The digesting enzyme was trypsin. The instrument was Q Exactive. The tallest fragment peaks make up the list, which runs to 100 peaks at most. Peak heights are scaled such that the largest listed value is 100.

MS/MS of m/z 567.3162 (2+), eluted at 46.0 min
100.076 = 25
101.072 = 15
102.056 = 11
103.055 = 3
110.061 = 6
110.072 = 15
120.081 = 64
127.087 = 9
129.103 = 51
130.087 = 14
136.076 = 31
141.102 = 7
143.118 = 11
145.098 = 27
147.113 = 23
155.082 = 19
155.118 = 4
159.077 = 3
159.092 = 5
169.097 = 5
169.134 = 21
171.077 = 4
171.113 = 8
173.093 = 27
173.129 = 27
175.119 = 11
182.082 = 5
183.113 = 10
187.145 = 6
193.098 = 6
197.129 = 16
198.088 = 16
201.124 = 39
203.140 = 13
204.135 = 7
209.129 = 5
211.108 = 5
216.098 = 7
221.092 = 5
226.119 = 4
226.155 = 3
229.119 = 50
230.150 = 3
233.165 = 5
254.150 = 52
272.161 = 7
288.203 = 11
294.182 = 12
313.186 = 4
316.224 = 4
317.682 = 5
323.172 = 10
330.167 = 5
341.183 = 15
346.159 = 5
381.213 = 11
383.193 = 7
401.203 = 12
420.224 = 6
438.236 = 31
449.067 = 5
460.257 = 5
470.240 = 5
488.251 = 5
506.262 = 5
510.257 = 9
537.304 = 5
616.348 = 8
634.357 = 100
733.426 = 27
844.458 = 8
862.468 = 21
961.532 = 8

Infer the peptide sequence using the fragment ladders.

The neutral mass is 1132.618 Da for the 2+ precursor at m/z 567.3162.

Reading from the C-terminal end, the y series starts at water plus a proton (19.018):
y1 147.113: +128.095 = K
y2 294.182: +147.069 = F
y3 381.213: +87.031 = S
y4 438.236: +57.023 = G
y5 537.304: +99.068 = V
y6 634.357: +97.053 = P
y7 733.426: +99.069 = V
y8 862.468: +129.042 = E
y9 961.532: +99.064 = V
Step from the final y ion to the whole peptide (MH+): 172.09 = a gap, perhaps A + T

b ladder, read from the N-terminal end, beginning with a proton (1.007):
b2 173.093: +172.086 = a gap, perhaps A + T
b3 272.161: +99.068 = V
b4 401.203: +129.042 = E

The steps fix [gap 172.086]VEVPVGSFK, where a mass stands for residues that they leave open.

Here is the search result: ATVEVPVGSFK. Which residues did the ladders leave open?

172.086: AT, 172.085 by calculation
Peptide mass: 1132.613 Da (calculated).

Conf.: secure
Identified fragments: 102.056 immonium E; 120.081 immonium F; 129.103 y1-18; 130.087 y1-17; 145.098 a2; 147.113 y1; 155.082 b2-18; 169.134 int(VP-28); 173.093 b2; 173.129 int(TV-28); 183.113 int(TV-18); 197.129 int(VP); 201.124 int(TV); 211.108 int(VE-18); 229.119 int(VE); 254.150 b3-18; 272.161 b3; 294.182 y2; 317.682 y6(2+); 330.167 int(TVE); 341.183 int(PVGS); 381.213 y3; 383.193 b4-18; 401.203 b4; 420.224 y4-18; 438.236 y4; 488.251 int(PVGSF); 537.304 y5; 616.348 y6-18; 634.357 y6; 733.426 y7; 844.458 y8-18; 862.468 y8; 961.532 y9